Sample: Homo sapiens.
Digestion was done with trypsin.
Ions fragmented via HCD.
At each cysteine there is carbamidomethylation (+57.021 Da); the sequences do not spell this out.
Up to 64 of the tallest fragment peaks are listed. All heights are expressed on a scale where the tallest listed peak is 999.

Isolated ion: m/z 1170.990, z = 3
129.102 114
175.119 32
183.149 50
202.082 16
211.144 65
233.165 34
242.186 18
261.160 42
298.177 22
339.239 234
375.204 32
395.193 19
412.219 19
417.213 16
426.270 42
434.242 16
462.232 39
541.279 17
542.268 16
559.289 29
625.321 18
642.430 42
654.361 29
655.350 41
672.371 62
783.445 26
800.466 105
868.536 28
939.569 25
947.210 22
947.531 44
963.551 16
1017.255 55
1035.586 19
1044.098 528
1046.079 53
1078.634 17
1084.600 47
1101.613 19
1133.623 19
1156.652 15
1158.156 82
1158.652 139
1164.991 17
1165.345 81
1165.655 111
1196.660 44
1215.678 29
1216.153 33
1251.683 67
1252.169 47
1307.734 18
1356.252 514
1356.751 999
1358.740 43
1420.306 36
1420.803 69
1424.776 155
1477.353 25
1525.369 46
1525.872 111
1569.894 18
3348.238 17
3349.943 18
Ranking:
1. LFNSPLKPLADLDPVVVTFWYRAPELLLGAR [99%]
PTMs: none | Molecular formula: C168H260N40O42 | Share of listed intensity explained: 82% | Bond coverage: 15 of 30 | Order not fixed by the main ion series: L1-F2, L9-A10, P14-R22, P24-E25, L26-A30
Annotated peaks: y1 = 175.119, y6 = 642.430, y8 = 868.536, y9 = 939.569, y18 2+ = 1044.098, y19 2+ = 1101.613, y20 2+ = 1158.156, y21 2+ = 1215.678, y23 2+ = 1307.734, y24 2+ = 1356.252, y25 2+ = 1420.306, y27 2+ = 1525.369, b2 = 261.160, b3 = 375.204, b4 = 462.232, b5 = 559.289, b6 = 672.371, b7 = 800.466, b11 = 1196.660, b13 = 1424.776, y10-NH3 = 1078.634, y18-NH3 2+ = 1035.586, b5-H2O = 541.279, b5-NH3 = 542.268, b6-H2O = 654.361, b6-NH3 = 655.350, b7-NH3 = 783.445, a2 = 233.165, a4 = 434.242, prec-H2O 3+ = 1164.991, internal PL-CO = 183.149, internal NS = 202.082, internal PL = 211.144, internal LK = 242.186, internal SPL = 298.177, internal PLK = 339.239, internal NSPL = 412.219, internal SPLK = 426.270, internal PLADLD = 625.321, y20 2+ isotope = 1158.652, y24 2+ isotope = 1356.751, y25 2+ isotope = 1420.803, y27 2+ isotope = 1525.872